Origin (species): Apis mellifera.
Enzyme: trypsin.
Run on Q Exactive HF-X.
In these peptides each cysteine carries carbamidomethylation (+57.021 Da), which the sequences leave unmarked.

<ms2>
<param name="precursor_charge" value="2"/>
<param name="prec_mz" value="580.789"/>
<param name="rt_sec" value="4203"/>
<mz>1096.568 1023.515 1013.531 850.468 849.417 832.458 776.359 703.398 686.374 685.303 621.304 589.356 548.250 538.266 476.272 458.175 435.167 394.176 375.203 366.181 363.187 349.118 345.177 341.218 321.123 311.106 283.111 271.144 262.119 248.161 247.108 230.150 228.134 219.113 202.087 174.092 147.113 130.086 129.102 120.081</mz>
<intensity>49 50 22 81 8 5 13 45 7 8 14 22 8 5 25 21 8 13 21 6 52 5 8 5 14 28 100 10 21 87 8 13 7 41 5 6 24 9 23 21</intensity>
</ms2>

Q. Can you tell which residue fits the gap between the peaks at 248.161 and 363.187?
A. Difference 115.026, in line with aspartate (D) (residue mass 115.027).

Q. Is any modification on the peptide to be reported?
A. Yes, the peptide bears oxidation on M1.

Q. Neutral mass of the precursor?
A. The expression (m/z − 1.00728) × 2 evaluates to 1159.563 Da.

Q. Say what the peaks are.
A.
m/z 147.113: y1 +K
m/z 248.161: y2 +T
m/z 363.187: y3 +D
m/z 476.272: y4 +I
m/z 589.356: y5 +L
m/z 703.398: y6 +N
m/z 850.468: y7 +F
m/z 1013.531: y8 +Y
m/z 311.106: b2 +M[Oxidation]Y
m/z 458.175: b3 +F
m/z 685.303: b5 +NL
m/z 129.102: y1-H2O
m/z 130.086: y1-NH3
m/z 230.150: y2-H2O
m/z 345.177: y3-H2O
m/z 686.374: y6-NH3
m/z 832.458: y7-H2O
m/z 247.108: b2-CH4SO
m/z 394.176: b3-CH4SO
m/z 621.304: b5-CH4SO
m/z 849.417: b7-CH4SO
m/z 283.111: a2
m/z 228.134: int. NL
m/z 262.119: int. FN
m/z 341.218: int. NLI
m/z 375.203: int. FNL
m/z 538.266: int. YFNL
m/z 120.081: immonium F

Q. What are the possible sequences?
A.
- M[Oxidation]YFNLIDTK (confidence 99%)